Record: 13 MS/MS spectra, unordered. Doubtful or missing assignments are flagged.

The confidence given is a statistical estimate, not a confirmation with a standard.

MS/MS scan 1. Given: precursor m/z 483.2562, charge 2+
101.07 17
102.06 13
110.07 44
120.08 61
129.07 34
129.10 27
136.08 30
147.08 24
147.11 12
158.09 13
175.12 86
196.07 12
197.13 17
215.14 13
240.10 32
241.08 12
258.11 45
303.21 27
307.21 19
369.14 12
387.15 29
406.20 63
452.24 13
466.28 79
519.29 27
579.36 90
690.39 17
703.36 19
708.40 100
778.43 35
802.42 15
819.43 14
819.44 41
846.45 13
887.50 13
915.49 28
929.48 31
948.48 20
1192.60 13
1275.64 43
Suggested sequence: (+27.99)-TQELYKR, 60%; or T(+27.99)QELYKR, 25%
The site of the modification is ambiguous.
Protein match: Kinesin-like protein (Tb10.61.1750, Q388B7)
Precursor neutral mass: 964.498 Da
What each peak is (first sequence):
* 101.07 = Imm-Q
* 102.06 = a1+
* 136.08 = Imm-Y
* 158.09 = y1-NH3+
* 175.12 = y1+
* 240.10 = b2-H2O+
* 241.08 = b2-NH3+
* 258.11 = b2+
* 303.21 = y2+
* 369.14 = b3-H2O+
* 387.15 = b3+
* 466.28 = y3+
* 579.36 = y4+
* 690.39 = y5-H2O+
* 708.40 = y5+
* 819.43 = y6-NH3+

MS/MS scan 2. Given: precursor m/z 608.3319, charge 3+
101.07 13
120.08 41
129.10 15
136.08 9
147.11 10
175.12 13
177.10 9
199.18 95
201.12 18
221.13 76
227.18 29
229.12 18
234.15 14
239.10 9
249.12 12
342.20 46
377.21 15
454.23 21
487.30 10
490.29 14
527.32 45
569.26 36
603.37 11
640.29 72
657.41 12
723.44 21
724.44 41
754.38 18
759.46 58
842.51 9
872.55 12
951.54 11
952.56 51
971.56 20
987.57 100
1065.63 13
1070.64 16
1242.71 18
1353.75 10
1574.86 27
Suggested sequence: TFGFQTAVEK(+57.02)AVQAIR, 90%
Protein match: ATP-dependent 6-phosphofructokinase (pfk, O15648)
Precursor neutral mass: 1821.974 Da
Order taken from the database: T1-F2, G3-Q5, T6-A7, A11-V12, Q13-I15
What each peak is:
* 101.07 = Imm-Q
* 120.08 = Imm-F
* 175.12 = y1+
* 221.13 = a2+
* 249.12 = b2+
* 487.30 = y4+
* 657.41 = y6+
* 842.51 = y7+
* 971.56 = y8+
* 1070.64 = y9+
* 1242.71 = y11+
* 1353.75 = y12-NH3+
* 1574.86 = y14+

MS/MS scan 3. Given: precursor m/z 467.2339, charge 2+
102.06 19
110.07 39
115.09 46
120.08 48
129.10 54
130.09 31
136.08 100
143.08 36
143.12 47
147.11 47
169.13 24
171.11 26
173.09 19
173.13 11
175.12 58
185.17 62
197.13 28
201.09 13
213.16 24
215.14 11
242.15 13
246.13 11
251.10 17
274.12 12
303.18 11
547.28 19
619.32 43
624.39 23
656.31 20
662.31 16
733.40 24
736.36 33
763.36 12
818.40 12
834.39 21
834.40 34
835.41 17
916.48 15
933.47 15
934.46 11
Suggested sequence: VANHYAMK, 95%
Protein match: Variant surface glycoprotein MITAT 1.2 (P26332)
Precursor neutral mass: 932.453 Da
Cleavage: one end was not made by the enzyme
Order taken from the database: N3-A6
What each peak is:
* 110.07 = Imm-H
* 129.10 = y1-H2O+
* 130.09 = y1-NH3+
* 136.08 = Imm-Y
* 143.12 = a2+
* 147.11 = y1+
* 171.11 = b2+
* 656.31 = b6+
* 763.36 = y6+
* 834.40 = y7+
* 933.47 = prec+

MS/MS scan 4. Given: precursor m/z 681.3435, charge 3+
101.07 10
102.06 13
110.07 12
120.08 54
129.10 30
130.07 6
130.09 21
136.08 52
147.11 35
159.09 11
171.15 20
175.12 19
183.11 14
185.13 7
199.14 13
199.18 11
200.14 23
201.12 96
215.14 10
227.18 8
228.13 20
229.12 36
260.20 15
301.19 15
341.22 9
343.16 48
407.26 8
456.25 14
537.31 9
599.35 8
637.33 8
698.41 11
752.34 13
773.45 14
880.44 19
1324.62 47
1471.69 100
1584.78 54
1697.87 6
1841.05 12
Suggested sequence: DLNLLFGNC(+57.02)LKDDDFLK with an M+2 precursor, 99%
Protein match: ATP-dependent DEAD/H RNA helicase, putative (Tb03.48O8.220, Q582X2)
Precursor neutral mass: 2041.009 Da (M+2 peak)
Order taken from the database: D1-L2, G7-L10
What each peak is:
* 120.08 = Imm-F
* 129.10 = y1-H2O+
* 130.09 = y1-NH3+
* 147.11 = y1+
* 199.18 = LL-CO internal
* 200.14 = LN-CO internal
* 201.12 = a2+
* 227.18 = LL internal
* 228.13 = LN internal
* 229.12 = b2+
* 260.20 = y2+
* 341.22 = LNL internal
* 343.16 = b3+
* 407.26 = y3+
* 456.25 = b4+
* 637.33 = y5+
* 752.34 = y6+
* 880.44 = y7+
* 1324.62 = y11+
* 1471.69 = y12+
* 1584.78 = y13+
* 1697.87 = y14+

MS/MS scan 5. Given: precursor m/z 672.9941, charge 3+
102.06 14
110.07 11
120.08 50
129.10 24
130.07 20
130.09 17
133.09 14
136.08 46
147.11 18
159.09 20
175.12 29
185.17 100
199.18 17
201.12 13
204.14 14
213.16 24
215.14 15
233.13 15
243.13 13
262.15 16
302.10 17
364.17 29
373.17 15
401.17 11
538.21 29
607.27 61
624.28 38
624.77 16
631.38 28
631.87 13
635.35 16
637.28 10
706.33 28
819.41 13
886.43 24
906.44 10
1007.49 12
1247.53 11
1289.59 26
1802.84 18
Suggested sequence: VIGEDVIPYTSLVGWC(+57.02)GK with an aluminium ion in place of three protons (+23.958 Da); the site is not settled, 90%
Protein match: Amidinotransferase (Tb04.2L9.440, Q581V1)
Precursor neutral mass: 2015.960 Da
What each peak is:
* 129.10 = y1-H2O+
* 130.09 = y1-NH3+
* 136.08 = Imm-Y
* 147.11 = y1+
* 159.09 = Imm-W
* 185.17 = a2+
* 201.12 = SL internal
* 204.14 = y2+
* 213.16 = b2+
* 364.17 = y3+
* 538.21 = b5+
* 607.27 = y5+
* 637.28 = b6+
* 706.33 = y6+
* 819.41 = y7+
* 906.44 = y8+
* 1007.49 = y9+

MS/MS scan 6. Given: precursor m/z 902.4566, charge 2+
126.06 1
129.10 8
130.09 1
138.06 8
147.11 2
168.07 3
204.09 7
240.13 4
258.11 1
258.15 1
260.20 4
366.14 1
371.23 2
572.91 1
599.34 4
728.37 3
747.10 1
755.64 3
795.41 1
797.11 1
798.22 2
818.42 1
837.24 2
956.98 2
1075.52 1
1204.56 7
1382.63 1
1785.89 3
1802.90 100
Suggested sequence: KELEVEQEATEQEIK with an M+1 precursor, 99%
Protein match: Uncharacterized protein (Tb11.1380, Q4FKA8)
Precursor neutral mass: 1802.899 Da (M+1 peak)
Order taken from the database: K1-E2, E4-V5, Q7-E8, A9-E13
What each peak is:
* 129.10 = y1-H2O+
* 130.09 = y1-NH3+
* 147.11 = y1+
* 240.13 = b2-H2O+
* 258.15 = b2+
* 260.20 = y2+
* 371.23 = b3+
* 599.34 = b5+
* 728.37 = b6+
* 818.42 = y7+
* 1075.52 = y9+
* 1204.56 = y10+
* 1802.90 = prec+

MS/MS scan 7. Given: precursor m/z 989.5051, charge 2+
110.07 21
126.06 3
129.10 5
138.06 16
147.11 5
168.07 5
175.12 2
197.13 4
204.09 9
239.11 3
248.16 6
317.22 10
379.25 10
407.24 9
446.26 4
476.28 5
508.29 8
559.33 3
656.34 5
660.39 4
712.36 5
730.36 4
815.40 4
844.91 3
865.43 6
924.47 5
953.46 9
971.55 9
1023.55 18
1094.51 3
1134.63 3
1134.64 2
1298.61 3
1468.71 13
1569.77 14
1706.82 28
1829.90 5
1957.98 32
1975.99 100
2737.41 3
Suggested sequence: VGIHTGLC(+57.02)DIRYDEVTK with an M+2 precursor, 99%
Precursor neutral mass: 1976.996 Da (M+2 peak)
Order taken from the database: V1-I3, G6-L7, C8-D9, I10-D13
What each peak is:
* 110.07 = Imm-H
* 129.10 = a2+
* 147.11 = y1+
* 248.16 = y2+
* 379.25 = a4+
* 407.24 = b4+
* 476.28 = y4+
* 508.29 = b5+
* 660.39 = b7-H2O+
* 815.40 = b14++
* 844.91 = y14-H2O++
* 953.46 = b9+
* 1023.55 = y8+
* 1298.61 = y10+
* 1468.71 = y12+
* 1569.77 = y13+
* 1706.82 = y14+
* 1829.90 = b16+
* 1975.99 = prec+

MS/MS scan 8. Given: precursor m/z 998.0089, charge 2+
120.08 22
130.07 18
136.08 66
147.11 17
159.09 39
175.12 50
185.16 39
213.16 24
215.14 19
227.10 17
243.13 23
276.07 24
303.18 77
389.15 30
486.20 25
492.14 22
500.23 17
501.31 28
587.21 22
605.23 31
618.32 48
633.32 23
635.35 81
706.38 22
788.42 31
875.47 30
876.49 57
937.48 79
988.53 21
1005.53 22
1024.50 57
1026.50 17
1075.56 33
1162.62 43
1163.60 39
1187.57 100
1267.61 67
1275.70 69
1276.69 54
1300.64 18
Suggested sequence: SEC(+57.02)DLILSSLSGISIDQR with an M+2 precursor, 90%
Protein match: Eukaryotic translation initiation factor 3 subunit A (Tb07.2F2.320, Q57VK2)
Precursor neutral mass: 1994.003 Da (M+2 peak)
Order taken from the database: S1-D4, G12-I13, S14-D16
What each peak is:
* 175.12 = y1+
* 303.18 = y2+
* 389.15 = C(+57.02)DL internal
* 492.14 = b4+
* 587.21 = b5-H2O+
* 605.23 = b5+
* 618.32 = y5+
* 788.42 = y7+
* 875.47 = y8+
* 988.53 = y9+
* 1075.56 = y10+
* 1162.62 = y11+
* 1187.57 = b11-H2O+
* 1275.70 = y12+

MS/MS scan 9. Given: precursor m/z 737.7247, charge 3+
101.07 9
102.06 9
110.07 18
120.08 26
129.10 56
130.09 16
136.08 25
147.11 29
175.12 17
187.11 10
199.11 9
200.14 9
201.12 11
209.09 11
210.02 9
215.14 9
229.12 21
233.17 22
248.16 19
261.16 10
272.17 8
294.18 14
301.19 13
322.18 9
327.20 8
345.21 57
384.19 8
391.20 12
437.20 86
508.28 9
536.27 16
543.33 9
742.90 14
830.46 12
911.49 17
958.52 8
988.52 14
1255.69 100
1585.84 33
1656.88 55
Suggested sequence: EPIDVATGTAPAVDKGETIPTK with an M+1 precursor, 90%
Protein match: Calcium motive p-type ATPase, putative (Tb09.244.2570, Q38CW7)
Precursor neutral mass: 2210.152 Da (M+1 peak)
Order taken from the database: E1-V5, G8-A10, P11-I19
What each peak is:
* 102.06 = a1+
* 129.10 = y1-H2O+
* 130.09 = y1-NH3+
* 147.11 = y1+
* 199.11 = a2+
* 201.12 = ID-CO internal
* 209.09 = b2-H2O+
* 215.14 = TI internal
* 229.12 = ID internal
* 248.16 = y2+
* 322.18 = b3-H2O+
* 327.20 = y3-H2O+
* 345.21 = y3+
* 437.20 = b4-H2O+
* 536.27 = b5-H2O+
* 742.90 = y15++
* 1255.69 = y12+
* 1585.84 = y16+
* 1656.88 = y17+

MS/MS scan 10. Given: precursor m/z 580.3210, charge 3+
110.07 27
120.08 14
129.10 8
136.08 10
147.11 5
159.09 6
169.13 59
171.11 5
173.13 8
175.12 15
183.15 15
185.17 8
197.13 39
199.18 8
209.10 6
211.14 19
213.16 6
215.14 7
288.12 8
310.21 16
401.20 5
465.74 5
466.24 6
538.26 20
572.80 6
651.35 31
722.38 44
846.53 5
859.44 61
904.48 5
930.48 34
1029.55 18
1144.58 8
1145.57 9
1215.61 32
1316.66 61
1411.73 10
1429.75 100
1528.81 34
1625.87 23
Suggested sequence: IPVLTADVAHAISFER, 99%
Protein match: Nicalin (Tb07.29K4.340, Q57VT6)
Precursor neutral mass: 1737.941 Da
Cleavage: one end was not made by the enzyme
Order taken from the database: S13-E15
What each peak is:
* 110.07 = Imm-H
* 120.08 = Imm-F
* 169.13 = PV-CO internal
* 171.11 = VA internal
* 175.12 = y1+
* 183.15 = a2+
* 185.17 = VL-CO internal
* 197.13 = PV internal
* 209.10 = AH internal
* 211.14 = b2+
* 213.16 = VL internal
* 215.14 = LT internal
* 288.12 = TAD internal
* 310.21 = b3+
* 401.20 = LTAD internal
* 465.74 = y8++
* 538.26 = y4+
* 572.80 = y10++
* 651.35 = y5+
* 722.38 = y6+
* 859.44 = y7+
* 930.48 = y8+
* 1029.55 = y9+
* 1144.58 = y10+
* 1215.61 = y11+
* 1316.66 = y12+
* 1411.73 = y13-H2O+
* 1429.75 = y13+
* 1528.81 = y14+
* 1625.87 = y15+

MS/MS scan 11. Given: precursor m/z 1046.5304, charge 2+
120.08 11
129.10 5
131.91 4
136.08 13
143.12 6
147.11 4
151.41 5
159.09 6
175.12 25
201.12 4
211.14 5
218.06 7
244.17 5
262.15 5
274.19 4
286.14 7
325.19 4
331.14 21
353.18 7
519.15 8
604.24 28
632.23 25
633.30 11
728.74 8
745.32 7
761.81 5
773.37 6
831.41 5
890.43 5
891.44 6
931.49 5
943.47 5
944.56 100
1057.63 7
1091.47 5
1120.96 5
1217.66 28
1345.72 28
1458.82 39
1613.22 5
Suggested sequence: N(+0.98)GEC(+57.02)GIIQC(+57.02)LPSPIYLVR with an M+2 precursor, 90%
Protein match: Coatomer subunit alpha (Tb04.5D20.570, Q57UT0)
Precursor neutral mass: 2091.046 Da (M+2 peak)
Order taken from the database: N1-G5, P11-L16
What each peak is:
* 136.08 = Imm-Y
* 175.12 = y1+
* 211.14 = LP internal
* 218.06 = C(+57.02)G internal
* 274.19 = y2+
* 331.14 = C(+57.02)GI internal
* 519.15 = b5+
* 604.24 = a6+
* 632.23 = b6+
* 745.32 = b7+
* 944.56 = y8+
* 1057.63 = y9+
* 1217.66 = y10+
* 1345.72 = y11+
* 1458.82 = y12+

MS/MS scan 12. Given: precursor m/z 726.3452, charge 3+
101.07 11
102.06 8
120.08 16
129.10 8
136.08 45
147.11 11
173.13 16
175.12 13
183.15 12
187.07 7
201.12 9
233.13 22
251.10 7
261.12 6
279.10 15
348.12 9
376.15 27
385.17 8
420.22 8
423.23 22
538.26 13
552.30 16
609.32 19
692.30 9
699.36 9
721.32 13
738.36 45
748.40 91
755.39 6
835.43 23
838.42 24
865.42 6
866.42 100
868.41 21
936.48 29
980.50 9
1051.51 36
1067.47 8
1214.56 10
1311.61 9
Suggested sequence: RTFFGEQPYDTSPIDFTR, 99%
Protein match: Acetyl-CoA carboxylase, putative (Tb08.10K10.720, Q57YR7)
Precursor neutral mass: 2176.014 Da
Cleavage: one end was not made by the enzyme
Order taken from the database: R1-F4, P13-I14, F16-T17
What each peak is:
* 101.07 = Imm-Q
* 102.06 = Imm-E
* 120.08 = Imm-F
* 136.08 = Imm-Y
* 175.12 = y1+
* 187.07 = GE internal
* 251.10 = YD-CO internal
* 261.12 = y4-NH3++
* 279.10 = YD internal
* 376.15 = PYD internal
* 423.23 = y3+
* 538.26 = y4+
* 552.30 = b4+
* 609.32 = b5+
* 738.36 = b6+
* 748.40 = y6+
* 835.43 = y7+
* 838.42 = a7+
* 866.42 = b7+
* 936.48 = y8+
* 1051.51 = y9+
* 1214.56 = y10+
* 1311.61 = y11+

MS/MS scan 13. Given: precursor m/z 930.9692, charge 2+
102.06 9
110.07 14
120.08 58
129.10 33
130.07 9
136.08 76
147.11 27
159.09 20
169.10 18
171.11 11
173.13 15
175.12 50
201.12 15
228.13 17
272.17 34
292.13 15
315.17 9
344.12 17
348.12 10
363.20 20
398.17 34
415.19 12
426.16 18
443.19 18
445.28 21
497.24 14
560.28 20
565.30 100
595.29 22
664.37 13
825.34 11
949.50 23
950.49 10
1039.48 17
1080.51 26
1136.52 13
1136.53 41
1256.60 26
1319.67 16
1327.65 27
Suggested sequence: FSGVAAAFEYDASVVQAK with an M+1 precursor, 55%
Precursor neutral mass: 1859.924 Da (M+1 peak)
What each peak is:
* 102.06 = Imm-E
* 120.08 = Imm-F
* 129.10 = y1-H2O+
* 136.08 = Imm-Y
* 147.11 = y1+
* 201.12 = y2-NH3+
* 228.13 = GVA internal
* 292.13 = b3+
* 315.17 = SGVA internal
* 445.28 = y4+
* 1256.60 = y11+
* 1327.65 = y12+

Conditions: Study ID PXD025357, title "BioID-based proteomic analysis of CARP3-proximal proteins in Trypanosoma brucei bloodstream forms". The specimen is from Trypanosoma brucei. The study asks which proteins lie close to the flagellar tip protein CARP3, which is needed for social motility and tsetse fly salivary gland colonization in Trypanosoma brucei. Protease used: trypsin. Run on Q Exactive. Multiply charged fragments may be listed at their singly charged m/z, since the data were charge-deconvoluted.